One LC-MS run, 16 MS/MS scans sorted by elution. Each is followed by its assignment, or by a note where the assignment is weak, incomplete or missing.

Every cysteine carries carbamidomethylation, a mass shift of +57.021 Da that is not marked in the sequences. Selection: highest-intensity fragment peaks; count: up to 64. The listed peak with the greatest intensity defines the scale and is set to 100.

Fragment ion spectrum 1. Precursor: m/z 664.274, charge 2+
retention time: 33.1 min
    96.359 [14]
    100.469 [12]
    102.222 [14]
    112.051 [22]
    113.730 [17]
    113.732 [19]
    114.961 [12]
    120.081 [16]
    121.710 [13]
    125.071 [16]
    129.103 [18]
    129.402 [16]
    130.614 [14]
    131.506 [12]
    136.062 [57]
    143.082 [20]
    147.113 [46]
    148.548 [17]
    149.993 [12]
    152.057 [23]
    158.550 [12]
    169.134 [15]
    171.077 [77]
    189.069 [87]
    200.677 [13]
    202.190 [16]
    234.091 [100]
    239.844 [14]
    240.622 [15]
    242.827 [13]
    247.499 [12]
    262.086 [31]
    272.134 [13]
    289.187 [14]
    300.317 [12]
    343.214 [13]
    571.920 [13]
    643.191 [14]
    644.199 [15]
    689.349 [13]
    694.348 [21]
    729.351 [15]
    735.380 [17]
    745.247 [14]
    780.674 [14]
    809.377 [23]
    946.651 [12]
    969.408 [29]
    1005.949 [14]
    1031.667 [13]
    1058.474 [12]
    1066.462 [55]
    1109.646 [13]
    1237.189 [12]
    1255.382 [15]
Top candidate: CTPCDGNSFAAK [99%]
PTMs: only the fixed ones
Ion assignments: a2 (234.09), y10 (1066.46), y1 (147.11), b2 (262.09), y9 (969.41), y8 (809.38), y7 (694.35), y1-H2O (129.10), F immonium (120.08), y3 (289.19)

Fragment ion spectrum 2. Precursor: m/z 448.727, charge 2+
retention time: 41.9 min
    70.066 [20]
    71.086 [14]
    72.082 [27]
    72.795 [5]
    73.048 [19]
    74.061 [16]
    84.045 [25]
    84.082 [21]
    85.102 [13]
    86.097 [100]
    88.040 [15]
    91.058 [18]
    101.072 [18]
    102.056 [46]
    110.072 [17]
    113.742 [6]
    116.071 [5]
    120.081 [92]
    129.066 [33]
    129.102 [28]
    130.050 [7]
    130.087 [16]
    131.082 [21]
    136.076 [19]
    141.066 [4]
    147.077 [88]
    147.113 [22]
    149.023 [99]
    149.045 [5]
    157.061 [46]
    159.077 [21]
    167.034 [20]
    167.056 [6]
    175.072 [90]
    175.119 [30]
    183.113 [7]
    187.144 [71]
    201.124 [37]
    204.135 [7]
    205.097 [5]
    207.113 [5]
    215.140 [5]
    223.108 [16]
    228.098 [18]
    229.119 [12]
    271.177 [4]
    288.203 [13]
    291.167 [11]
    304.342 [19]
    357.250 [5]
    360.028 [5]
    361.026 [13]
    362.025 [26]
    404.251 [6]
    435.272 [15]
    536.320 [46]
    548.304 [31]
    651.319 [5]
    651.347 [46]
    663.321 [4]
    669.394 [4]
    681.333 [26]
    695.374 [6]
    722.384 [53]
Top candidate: SSADTFIR [50%]; else SSADTFLR [50%]
Ion assignments (top candidate): L/I immonium (86.10), F immonium (120.08), b2 (175.07), a2 (147.08), y6 (722.38), y4 (536.32), b2-H2O (157.06), y5 (651.35), y1 (175.12), int. SA-CO (131.08), int. SA (159.08), b3-H2O (228.10), T immonium (74.06), y3 (435.27), D immonium (88.04), y2 (288.20), int. SA-H2O (141.07), y2-NH3 (271.18)

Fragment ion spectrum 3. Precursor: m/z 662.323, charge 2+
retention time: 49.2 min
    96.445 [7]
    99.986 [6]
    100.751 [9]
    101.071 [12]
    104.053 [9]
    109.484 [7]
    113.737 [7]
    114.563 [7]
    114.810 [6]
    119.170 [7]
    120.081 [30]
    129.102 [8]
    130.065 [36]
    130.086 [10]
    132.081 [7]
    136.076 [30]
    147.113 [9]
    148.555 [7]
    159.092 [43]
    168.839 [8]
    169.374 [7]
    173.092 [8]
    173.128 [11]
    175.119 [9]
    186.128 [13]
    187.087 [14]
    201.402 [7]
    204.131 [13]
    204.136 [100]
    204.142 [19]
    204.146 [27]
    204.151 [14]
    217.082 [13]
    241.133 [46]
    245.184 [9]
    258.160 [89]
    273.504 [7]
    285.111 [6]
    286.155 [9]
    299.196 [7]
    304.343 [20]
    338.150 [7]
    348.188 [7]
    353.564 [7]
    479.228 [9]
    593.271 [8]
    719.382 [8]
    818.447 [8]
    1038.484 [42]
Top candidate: WVSTSVANMNSK [90%]
PTMs: none
Ion assignments: a2 (258.16), W immonium (159.09), y10 (1038.48), y1-NH3 (130.09), y1 (147.11), M immonium (104.05), b2 (286.16), y4 (479.23), y5 (593.27), y1-H2O (129.10), y3 (348.19)

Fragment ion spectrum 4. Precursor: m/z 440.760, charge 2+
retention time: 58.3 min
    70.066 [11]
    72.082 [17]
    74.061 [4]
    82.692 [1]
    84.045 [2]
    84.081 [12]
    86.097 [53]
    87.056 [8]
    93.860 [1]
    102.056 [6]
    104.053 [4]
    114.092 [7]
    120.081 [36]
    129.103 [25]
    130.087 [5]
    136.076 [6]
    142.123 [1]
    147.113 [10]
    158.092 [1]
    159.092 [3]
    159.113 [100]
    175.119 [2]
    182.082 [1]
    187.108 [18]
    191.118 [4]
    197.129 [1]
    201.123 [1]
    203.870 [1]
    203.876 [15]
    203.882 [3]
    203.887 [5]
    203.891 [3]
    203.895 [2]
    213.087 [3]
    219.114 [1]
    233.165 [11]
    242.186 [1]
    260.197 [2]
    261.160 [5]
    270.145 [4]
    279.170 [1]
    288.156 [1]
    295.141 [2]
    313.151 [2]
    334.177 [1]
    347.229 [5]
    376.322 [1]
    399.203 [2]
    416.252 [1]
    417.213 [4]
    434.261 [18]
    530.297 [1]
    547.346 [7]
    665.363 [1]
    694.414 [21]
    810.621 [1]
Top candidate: SVFISSLK [99%]
PTMs: none
Ion assignments: a2 (159.11), L/I immonium (86.10), F immonium (120.08), y1-H2O (129.10), y6 (694.41), y4 (434.26), b2 (187.11), V immonium (72.08), K-NH3 immonium (84.08), int. FI-CO (233.17), y1 (147.11), y5 (547.35), y3 (347.23), int. FI (261.16), y1-NH3 (130.09), int. ISS-H2O (270.15), y2 (260.20), y4-H2O (416.25), y2-H2O (242.19), int. ISS (288.16), int. IS (201.12), b3 (334.18)

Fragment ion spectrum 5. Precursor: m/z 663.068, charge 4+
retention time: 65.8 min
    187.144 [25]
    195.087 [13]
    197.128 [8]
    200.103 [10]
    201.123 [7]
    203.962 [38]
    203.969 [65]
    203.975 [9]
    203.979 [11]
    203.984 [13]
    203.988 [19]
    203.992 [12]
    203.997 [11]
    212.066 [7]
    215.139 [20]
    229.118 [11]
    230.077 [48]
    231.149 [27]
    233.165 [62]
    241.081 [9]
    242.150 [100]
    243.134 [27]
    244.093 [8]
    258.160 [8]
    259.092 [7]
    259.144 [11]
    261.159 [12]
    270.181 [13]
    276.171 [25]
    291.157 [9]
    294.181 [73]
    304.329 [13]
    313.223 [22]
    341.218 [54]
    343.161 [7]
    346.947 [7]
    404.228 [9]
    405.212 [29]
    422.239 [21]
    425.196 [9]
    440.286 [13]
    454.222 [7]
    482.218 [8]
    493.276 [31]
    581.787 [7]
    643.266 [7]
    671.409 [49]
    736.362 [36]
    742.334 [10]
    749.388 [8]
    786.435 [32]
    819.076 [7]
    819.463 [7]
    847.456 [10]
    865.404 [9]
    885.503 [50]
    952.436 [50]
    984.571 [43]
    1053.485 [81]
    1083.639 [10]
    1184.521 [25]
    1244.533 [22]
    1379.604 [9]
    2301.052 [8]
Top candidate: KFIEETVHGMVGHMTSENEAQFK [90%]
PTMs: none
Ion assignments: y9 (1053.49), y2 (294.18), y8 (952.44), y6 (736.36), y4 (493.28), y3-NH3 (405.21), b2 (276.17), y10 (1184.52), y3 (422.24), b2-NH3 (259.14), b7 (847.46), y3-H2O (404.23), y7 (865.40), int. VHGM (425.20), b2-H2O (258.16), a7 (819.46)

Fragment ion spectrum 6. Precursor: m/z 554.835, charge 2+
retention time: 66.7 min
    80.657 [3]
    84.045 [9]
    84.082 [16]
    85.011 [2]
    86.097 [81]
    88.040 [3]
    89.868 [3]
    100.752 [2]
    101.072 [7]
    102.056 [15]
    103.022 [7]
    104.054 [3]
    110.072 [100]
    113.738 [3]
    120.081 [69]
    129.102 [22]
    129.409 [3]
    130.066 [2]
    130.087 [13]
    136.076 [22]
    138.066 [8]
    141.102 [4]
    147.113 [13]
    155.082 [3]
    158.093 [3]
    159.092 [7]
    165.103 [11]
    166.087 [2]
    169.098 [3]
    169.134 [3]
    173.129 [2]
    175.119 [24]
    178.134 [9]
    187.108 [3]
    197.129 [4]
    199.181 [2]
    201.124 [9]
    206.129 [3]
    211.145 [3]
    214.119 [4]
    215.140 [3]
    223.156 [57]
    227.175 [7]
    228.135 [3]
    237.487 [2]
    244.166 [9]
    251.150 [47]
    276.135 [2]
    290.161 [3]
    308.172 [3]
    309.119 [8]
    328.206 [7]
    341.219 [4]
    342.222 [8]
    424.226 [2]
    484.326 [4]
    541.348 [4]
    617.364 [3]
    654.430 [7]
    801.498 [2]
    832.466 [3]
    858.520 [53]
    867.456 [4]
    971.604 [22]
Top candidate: HLGFLGPVIR [99%]
PTMs: none
Ion assignments: H immonium (110.07), L/I immonium (86.10), F immonium (120.08), a2 (223.16), y8 (858.52), b2 (251.15), y1 (175.12), y9 (971.60), y6 (654.43), y5 (541.35), int. PV (197.13), y4 (484.33), b3-H2O (290.16), int. GP (155.08), y1-NH3 (158.09), int. PV-CO (169.13), b3 (308.17), y7 (801.50)

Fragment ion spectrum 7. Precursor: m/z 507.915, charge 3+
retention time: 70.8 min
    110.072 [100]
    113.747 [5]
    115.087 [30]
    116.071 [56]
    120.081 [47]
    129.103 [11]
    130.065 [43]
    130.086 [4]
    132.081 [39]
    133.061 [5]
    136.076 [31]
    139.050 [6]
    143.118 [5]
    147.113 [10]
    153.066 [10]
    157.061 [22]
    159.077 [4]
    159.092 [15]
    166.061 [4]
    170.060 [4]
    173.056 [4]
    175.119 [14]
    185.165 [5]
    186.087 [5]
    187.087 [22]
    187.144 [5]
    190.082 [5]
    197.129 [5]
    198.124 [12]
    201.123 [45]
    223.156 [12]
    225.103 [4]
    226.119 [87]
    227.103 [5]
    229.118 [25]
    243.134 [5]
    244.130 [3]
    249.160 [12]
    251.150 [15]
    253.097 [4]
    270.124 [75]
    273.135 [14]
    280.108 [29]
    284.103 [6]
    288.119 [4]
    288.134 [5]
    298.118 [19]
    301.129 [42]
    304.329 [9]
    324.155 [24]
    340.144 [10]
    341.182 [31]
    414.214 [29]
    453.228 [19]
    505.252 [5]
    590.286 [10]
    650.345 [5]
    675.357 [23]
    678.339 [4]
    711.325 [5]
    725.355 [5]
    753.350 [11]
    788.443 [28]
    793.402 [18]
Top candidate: EWLYHIMAHPQP [90%]
PTMs: none
Ion assignments: H immonium (110.07), y2-H2O (226.12), y1 (116.07), Y immonium (136.08), y3 (341.18), int. LYH (414.21), y3-NH3 (324.16), b2-H2O (298.12), int. HIMA (453.23), y7 (793.40), W immonium (159.09), int. MAH (340.14), b5-H2O (711.33), y2-NH3 (227.10), a2 (288.13), y2 (244.13)

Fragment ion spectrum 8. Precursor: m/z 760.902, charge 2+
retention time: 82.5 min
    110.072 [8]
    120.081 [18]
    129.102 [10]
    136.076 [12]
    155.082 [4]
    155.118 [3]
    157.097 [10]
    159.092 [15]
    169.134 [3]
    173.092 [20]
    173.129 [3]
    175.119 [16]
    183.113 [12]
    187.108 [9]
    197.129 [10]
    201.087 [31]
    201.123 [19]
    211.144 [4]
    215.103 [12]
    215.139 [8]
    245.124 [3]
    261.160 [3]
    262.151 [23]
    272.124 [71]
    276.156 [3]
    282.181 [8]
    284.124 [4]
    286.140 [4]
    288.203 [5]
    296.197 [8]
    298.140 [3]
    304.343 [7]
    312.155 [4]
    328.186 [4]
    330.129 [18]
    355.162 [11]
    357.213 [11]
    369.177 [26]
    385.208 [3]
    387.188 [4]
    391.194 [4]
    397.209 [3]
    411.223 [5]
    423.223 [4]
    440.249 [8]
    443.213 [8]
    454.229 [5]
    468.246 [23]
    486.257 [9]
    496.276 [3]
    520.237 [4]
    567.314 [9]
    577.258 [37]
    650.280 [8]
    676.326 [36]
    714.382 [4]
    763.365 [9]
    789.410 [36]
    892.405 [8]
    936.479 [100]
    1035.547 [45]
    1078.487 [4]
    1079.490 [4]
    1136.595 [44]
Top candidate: VGDLTVFIVGEESR [99%]
PTMs: none
Ion assignments: y8 (936.48), b3 (272.12), y9 (1035.55), y10 (1136.60), y5 (577.26), y7 (789.41), y6 (676.33), y2 (262.15), b5-H2O (468.25), int. TV (201.12), F immonium (120.08), y1 (175.12), int. TV-H2O (183.11), a4 (357.21), b2 (157.10), a2 (129.10), int. LT-H2O (197.13), b6-H2O (567.31), b5 (486.26), int. LT (215.14), y3 (391.19), int. GDLT (387.19), int. GDL (286.14), y4 (520.24), b7-H2O (714.38), b4 (385.21), int. TV-CO (173.13), int. FI (261.16), y2-NH3 (245.12)

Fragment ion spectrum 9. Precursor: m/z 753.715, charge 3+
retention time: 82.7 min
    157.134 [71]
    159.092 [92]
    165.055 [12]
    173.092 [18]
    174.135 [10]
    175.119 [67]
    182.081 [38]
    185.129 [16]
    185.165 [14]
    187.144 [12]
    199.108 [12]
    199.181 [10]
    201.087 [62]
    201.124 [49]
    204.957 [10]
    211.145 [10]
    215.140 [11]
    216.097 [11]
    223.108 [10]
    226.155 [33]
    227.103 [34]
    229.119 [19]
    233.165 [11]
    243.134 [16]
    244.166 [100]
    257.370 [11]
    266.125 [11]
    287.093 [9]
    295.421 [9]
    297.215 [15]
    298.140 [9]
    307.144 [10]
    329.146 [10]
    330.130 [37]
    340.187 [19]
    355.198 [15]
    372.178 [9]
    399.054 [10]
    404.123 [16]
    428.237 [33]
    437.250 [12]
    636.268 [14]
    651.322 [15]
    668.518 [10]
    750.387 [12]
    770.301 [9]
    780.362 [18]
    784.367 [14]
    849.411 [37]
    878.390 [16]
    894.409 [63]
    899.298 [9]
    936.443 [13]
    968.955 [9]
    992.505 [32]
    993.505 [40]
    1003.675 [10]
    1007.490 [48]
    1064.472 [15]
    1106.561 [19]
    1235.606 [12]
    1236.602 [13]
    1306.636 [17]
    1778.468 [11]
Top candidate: RRDPELWAEVLNESNQFR [99%]
PTMs: none
Ion assignments: W immonium (159.09), y1 (175.12), y7 (894.41), y8 (1007.49), b3 (428.24), y9 (1106.56), int. PEL (340.19), y6 (780.36), y11 (1306.64), y5 (651.32), y10 iso1 (1236.60), b6-NH3 (750.39), y10 (1235.61)

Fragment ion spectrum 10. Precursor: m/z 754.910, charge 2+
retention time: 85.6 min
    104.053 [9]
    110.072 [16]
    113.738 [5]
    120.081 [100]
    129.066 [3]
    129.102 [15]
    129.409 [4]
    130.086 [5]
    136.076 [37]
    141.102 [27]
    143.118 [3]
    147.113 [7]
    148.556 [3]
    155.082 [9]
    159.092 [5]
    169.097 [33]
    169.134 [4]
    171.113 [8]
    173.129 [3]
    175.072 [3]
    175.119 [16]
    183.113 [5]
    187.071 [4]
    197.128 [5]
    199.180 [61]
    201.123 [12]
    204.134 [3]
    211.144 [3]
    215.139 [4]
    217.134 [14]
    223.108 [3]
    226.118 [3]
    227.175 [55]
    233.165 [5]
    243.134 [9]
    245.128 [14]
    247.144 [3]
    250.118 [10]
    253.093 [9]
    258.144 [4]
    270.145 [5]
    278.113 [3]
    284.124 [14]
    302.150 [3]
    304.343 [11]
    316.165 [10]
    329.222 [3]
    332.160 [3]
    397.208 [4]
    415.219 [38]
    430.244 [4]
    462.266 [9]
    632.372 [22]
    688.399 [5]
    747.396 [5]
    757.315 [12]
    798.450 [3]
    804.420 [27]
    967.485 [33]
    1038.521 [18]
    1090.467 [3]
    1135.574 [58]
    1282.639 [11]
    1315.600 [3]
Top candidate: LLFPAYGDGISSLR [99%]
PTMs: none
Ion assignments: F immonium (120.08), a2 (199.18), y11 (1135.57), b2 (227.18), Y immonium (136.08), int. PA (169.10), y9 (967.49), int. PA-CO (141.10), y8 (804.42), y6 (632.37), y10 (1038.52), y1 (175.12), int. FP (245.13), int. FP-CO (217.13), int. IS (201.12), y12 (1282.64), int. FPA (316.17), y4 (462.27), int. GI (171.11), y7 (747.40), int. IS-H2O (183.11), int. GIS (258.14), int. SS (175.07), int. IS-CO (173.13), int. GI-CO (143.12), int. PAY (332.16)

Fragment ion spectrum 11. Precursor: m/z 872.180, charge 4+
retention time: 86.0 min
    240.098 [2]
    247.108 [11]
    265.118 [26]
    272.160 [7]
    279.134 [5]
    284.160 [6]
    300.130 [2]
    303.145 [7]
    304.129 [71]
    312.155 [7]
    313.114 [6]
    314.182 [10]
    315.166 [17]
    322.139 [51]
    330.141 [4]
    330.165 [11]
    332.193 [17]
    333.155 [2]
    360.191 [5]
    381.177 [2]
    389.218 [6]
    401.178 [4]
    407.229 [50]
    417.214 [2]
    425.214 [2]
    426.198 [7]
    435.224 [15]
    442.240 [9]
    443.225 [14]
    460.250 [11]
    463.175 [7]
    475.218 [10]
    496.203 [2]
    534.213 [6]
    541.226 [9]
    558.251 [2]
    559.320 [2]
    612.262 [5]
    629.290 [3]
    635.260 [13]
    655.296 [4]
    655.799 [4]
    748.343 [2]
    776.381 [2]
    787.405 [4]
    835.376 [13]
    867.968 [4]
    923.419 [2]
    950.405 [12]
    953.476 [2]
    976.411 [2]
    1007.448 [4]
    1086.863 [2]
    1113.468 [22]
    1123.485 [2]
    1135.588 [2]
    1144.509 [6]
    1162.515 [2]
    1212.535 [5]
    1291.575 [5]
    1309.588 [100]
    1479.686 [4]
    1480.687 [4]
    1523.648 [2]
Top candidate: DLTNNAFYYRTYNDMTIRVAYLNNVQQGK [90%]
PTMs: none
Ion assignments: y3-NH3 (315.17), y3 (332.19), y4-NH3 (443.23), y4 (460.25), b3 (330.17), y3-H2O (314.18), y4-H2O (442.24), b5-NH3 (541.23), b3-H2O (312.16), b4-H2O (426.20), b6-NH3 (612.26), y7 (787.41), y15++ (867.97), b6 (629.29), b5 (558.25), y5 (559.32)

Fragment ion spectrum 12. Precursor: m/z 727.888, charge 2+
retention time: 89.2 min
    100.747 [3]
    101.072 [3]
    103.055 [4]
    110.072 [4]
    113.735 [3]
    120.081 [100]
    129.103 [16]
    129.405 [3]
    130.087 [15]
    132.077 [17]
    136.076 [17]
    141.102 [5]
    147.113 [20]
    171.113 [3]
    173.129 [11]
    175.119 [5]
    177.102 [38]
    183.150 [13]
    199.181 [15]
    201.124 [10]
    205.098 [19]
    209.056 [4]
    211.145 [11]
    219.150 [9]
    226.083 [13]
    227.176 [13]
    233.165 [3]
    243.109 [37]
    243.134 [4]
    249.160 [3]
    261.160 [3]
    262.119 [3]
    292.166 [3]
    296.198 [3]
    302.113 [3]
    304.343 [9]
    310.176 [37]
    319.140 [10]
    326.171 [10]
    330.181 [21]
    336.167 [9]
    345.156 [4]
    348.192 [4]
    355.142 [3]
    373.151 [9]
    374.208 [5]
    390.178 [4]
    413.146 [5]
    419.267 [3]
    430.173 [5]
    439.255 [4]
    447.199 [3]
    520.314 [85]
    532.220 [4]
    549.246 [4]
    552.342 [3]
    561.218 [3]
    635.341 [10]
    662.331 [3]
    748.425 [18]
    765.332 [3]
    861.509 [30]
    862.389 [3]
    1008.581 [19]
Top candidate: GFNQFILDPIYK [99%]
PTMs: none
Ion assignments: F immonium (120.08), y4 (520.31), a2 (177.10), y2 (310.18), int. NQ (243.11), y7 (861.51), y1 (147.11), b2 (205.10), y8 (1008.58), y6 (748.43), Y immonium (136.08), y1-H2O (129.10), y1-NH3 (130.09), int. IL-CO (199.18), int. PI-CO (183.15), int. IL (227.18), int. PI (211.15), b3 (319.14), y5 (635.34), int. LDP (326.17), int. PIY (374.21), b4-NH3 (430.17), int. FNQ (390.18), int. ILDP (439.26), Q immonium (101.07), y2-H2O (292.17), int. FN (262.12), int. FI-CO (233.17), b3-NH3 (302.11), int. FI (261.16), b4 (447.20)

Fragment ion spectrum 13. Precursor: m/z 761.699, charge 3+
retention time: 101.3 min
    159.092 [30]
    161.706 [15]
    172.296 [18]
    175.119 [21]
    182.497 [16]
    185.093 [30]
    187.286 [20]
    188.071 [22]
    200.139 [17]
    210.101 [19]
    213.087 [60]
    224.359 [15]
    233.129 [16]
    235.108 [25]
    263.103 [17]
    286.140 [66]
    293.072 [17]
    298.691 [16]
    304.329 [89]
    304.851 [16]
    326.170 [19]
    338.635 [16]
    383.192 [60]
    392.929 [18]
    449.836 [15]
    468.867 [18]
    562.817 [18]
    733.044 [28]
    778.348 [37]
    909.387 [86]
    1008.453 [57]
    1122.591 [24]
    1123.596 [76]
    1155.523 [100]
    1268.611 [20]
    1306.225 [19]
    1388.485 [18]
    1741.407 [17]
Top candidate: DPLGIMGTETIFVMESYHSR [90%]
PTMs: none
Ion assignments: y9 (1155.52), y7 (909.39), b2 (213.09), b4 (383.19), y8 (1008.45), y6 (778.35), a2 (185.09), y1 (175.12), y10 (1268.61), b3 (326.17)

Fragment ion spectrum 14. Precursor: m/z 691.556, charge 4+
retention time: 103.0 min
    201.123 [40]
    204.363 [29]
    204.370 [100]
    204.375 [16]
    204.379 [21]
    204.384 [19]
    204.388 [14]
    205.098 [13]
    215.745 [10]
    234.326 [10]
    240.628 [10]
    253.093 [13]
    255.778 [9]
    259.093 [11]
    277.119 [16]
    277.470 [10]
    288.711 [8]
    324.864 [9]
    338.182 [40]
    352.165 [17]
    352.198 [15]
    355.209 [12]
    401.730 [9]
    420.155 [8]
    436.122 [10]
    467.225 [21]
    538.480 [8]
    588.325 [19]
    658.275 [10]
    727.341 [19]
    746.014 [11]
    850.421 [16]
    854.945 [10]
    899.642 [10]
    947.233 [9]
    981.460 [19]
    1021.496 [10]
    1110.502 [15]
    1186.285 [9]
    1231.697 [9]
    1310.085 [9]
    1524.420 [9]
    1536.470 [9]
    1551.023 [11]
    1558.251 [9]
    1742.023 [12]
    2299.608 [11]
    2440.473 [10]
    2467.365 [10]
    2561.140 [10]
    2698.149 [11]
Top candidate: TIHDPYYGDISDFEEMFDHIYR [90%]
PTMs: none
Ion assignments: y2 (338.18), b4 (467.23), y7 (981.46), b6 (727.34), y4 (588.33), y6 (850.42), b3 (352.20), y8 (1110.50)

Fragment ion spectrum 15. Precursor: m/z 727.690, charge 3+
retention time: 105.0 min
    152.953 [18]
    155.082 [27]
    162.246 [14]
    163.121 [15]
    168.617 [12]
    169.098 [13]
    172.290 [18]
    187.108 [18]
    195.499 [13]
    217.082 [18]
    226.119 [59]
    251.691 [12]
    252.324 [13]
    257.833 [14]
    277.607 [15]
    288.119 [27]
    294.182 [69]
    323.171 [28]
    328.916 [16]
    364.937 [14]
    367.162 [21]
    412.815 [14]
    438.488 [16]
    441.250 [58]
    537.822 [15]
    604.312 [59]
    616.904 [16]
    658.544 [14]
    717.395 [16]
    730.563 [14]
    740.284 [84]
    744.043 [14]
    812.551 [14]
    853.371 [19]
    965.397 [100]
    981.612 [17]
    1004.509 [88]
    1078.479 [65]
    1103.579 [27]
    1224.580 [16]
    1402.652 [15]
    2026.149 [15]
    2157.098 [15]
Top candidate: GPAPPGDGSNDIVSEALYFFK [99%]
PTMs: none
Ion assignments: b11 (965.40), y8 (1004.51), y2 (294.18), b12 (1078.48), y4 (604.31), b3 (226.12), y3 (441.25), b4 (323.17), b2 (155.08), y9 (1103.58), int. SEA (288.12), int. PPGD (367.16), int. SE (217.08), int. VS (187.11), y5 (717.40), int. PA (169.10)

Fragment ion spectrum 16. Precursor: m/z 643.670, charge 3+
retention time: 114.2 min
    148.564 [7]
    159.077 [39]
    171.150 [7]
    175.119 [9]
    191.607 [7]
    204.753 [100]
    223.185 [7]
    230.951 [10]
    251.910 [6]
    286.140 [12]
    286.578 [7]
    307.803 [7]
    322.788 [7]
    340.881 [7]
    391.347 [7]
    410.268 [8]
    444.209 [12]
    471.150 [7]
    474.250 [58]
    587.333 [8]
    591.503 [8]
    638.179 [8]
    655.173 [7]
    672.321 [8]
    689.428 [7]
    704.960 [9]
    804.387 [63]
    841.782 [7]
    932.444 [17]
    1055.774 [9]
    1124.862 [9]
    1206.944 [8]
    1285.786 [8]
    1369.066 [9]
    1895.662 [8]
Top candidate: SAVDAVVEILQCGLPMAR [90%]
PTMs: only the fixed ones
Ion assignments: y7 (804.39), y4 (474.25), b2 (159.08), y8 (932.44), b5 (444.21), int. AVD (286.14), y1 (175.12), y5 (587.33)

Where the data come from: The proteins were cleaved with trypsin. These spectra were measured on Q Exactive.